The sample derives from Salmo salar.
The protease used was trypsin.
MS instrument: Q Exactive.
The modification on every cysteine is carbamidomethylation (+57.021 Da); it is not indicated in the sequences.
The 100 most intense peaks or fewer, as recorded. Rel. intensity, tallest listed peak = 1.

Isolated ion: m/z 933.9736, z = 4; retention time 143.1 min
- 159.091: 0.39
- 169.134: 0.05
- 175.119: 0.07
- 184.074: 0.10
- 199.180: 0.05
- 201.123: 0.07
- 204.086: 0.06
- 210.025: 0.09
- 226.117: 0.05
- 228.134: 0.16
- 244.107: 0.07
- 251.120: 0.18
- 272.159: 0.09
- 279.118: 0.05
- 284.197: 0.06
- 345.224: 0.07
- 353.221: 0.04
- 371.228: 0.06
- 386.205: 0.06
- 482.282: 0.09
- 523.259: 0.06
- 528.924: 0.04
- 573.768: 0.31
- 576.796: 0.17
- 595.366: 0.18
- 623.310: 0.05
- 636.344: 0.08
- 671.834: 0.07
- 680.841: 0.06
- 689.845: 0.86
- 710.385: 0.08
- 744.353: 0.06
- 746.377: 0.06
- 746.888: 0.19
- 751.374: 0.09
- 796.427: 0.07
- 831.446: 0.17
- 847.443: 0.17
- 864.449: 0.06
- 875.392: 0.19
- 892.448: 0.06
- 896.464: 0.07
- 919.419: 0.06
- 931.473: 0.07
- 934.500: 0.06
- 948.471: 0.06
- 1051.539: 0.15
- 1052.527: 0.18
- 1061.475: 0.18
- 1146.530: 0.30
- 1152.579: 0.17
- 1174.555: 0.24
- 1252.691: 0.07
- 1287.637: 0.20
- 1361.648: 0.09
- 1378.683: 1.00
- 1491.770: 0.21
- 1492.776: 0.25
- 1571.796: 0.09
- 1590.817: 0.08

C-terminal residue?
Arginine (R)

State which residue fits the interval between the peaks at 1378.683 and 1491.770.
Delta = 113.087; match: leucine or isoleucine (L/I) (residue mass 113.084).

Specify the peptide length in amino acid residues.
Peptide length = 33 residues.

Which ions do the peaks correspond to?
175.119: y1, 345.224: y3, 482.282: y4, 595.366: y5, 710.385: y6, 847.443: y7, 1051.539: y9, 1152.579: y10, 576.796: y10 2+, 1378.683: y12, 689.845: y12 2+, 1491.770: y13, 746.377: y13 2+, 1590.817: y14, 831.446: y15 2+, 864.449: y31 4+, 279.118: b2, 744.353: b7, 875.392: b8, 1061.475: b9, 1174.555: b10, 1287.637: b11, 1571.796: b14, 1361.648: y12-NH3, 680.841: y12-H2O 2+, 251.120: a2, 201.123: int(LS), 228.134: int(LN), 244.107: int(GW), 272.159: int(SLA), 284.197: int(LAV), 371.228: int(SLAV), 386.205: int(NSLA), 159.091: immonium W, 1492.776: y13 13C

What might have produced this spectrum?
1. MFAGLSHMWLLNLGWNSLAVLPETGFHDLHGLR	0.90